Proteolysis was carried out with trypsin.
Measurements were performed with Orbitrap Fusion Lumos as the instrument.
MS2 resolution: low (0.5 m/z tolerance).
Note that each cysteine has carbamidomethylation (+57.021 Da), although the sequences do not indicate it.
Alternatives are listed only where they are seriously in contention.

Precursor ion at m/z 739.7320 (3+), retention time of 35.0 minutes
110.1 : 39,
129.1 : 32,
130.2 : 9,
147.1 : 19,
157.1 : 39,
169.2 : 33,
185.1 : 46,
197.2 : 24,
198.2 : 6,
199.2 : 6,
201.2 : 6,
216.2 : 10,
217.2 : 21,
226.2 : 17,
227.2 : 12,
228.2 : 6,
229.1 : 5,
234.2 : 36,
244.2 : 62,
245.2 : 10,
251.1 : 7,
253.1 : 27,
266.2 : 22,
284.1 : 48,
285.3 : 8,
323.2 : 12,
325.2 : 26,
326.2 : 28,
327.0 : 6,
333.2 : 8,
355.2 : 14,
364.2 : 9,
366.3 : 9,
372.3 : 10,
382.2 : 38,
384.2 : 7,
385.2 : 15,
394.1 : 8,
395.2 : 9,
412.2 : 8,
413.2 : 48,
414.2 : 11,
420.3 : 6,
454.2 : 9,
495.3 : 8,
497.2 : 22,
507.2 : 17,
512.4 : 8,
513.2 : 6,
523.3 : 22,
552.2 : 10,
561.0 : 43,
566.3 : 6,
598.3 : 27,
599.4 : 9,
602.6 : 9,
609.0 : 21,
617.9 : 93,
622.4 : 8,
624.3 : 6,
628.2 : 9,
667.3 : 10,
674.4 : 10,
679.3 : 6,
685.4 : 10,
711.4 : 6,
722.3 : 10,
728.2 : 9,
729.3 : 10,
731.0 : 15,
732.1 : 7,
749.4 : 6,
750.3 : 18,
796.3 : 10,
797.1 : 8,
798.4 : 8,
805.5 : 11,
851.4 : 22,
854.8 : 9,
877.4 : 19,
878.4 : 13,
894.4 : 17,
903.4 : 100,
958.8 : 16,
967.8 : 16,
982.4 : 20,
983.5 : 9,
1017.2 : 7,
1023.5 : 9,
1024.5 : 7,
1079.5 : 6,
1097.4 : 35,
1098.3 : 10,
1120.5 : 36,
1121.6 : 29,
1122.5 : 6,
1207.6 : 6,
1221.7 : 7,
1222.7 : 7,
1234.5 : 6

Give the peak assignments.
147.1,y(1)+
244.2,y(2)+
372.3,y(3)+
251.1,y(4)++
598.3,y(5)+
364.2,y(6)++
798.4,y(7)+
1023.5,y(9)+
512.4,y(9)++
1120.5,y(10)+
561.0,y(10)++
1221.7,y(11)+
854.8,y(16)++
903.4,y(17)++
967.8,y(18)++
1017.2,y(19)++
185.1,b(2)+
284.1,b(3)+
413.2,b(4)+
129.1,y(1)-H2O+
355.2,y(3)-NH3+
266.2,b(3)-H2O+
395.2,b(4)-H2O+
1079.5,b(11)-H2O+
157.1,a(2)+
385.2,a(4)+
414.2,b(4)+ isotope
599.4,y(5)+ isotope
1024.5,y(9)+ isotope
1121.6,y(10)+ isotope

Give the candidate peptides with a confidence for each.
  SPVEPVQSTATPPKAEPEKPK	confident, 99%

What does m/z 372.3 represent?
The m/z 372.3 peak is y(3)+, meaning the last 3 residues (KPK), charge 1+.

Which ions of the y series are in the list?
y1, y2, y3, y4, y5, y6, y7, y9, y10, y11, y16, y17, y18 and y19.

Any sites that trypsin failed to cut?
Yes, 1; the enzyme did not cut after K14.